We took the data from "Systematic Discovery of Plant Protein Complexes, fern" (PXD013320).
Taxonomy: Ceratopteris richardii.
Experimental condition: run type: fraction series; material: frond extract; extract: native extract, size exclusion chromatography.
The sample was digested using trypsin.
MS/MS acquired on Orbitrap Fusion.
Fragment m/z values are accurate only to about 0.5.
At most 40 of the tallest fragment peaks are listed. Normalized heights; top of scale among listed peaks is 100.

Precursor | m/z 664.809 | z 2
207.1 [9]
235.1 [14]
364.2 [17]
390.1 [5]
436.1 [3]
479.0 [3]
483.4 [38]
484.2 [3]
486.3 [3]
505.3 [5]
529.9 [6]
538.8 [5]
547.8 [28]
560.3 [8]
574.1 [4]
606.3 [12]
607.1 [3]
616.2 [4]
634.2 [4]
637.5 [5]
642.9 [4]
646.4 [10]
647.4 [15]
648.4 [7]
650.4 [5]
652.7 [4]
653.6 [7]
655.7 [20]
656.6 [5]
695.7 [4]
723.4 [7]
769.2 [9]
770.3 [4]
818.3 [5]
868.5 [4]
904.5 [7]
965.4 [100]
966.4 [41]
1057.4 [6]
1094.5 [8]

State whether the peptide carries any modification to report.
Nope.

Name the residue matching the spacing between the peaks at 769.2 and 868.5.
Spacing 99.3 -> valine (V), residue mass 99.1.

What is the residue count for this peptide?
12 residues in total.

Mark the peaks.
{"a2": 207.1, "b2": 235.1, "b3": 364.2, "y4": 390.1, "y9^2": 483.4, "y5": 505.3, "y10^2": 547.8, "b5": 560.3, "y6": 606.3, "y6 iso1": 607.1, "prec-18^2": 655.7, "b6": 723.4, "y7": 769.2, "y7 iso1": 770.3, "y8": 868.5, "y9": 965.4, "y9 iso1": 966.4, "y10": 1094.5}

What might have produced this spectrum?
{"SFEPVYTDGSAR": "99%"}

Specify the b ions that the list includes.
b2, b3, b5 and b6.

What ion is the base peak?
m/z 965.4 is y9: the last 9 residues (PVYTDGSAR), charge 1+.

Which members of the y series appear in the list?
y4, y5, y6, y7, y8, y9 and y10.

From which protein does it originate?
Aconitase/3-isopropylmalate dehydratase large subunit alpha/beta/alpha domain-containing protein (KP509_21G089800, A0A8T2SE73), residues 326 to 337.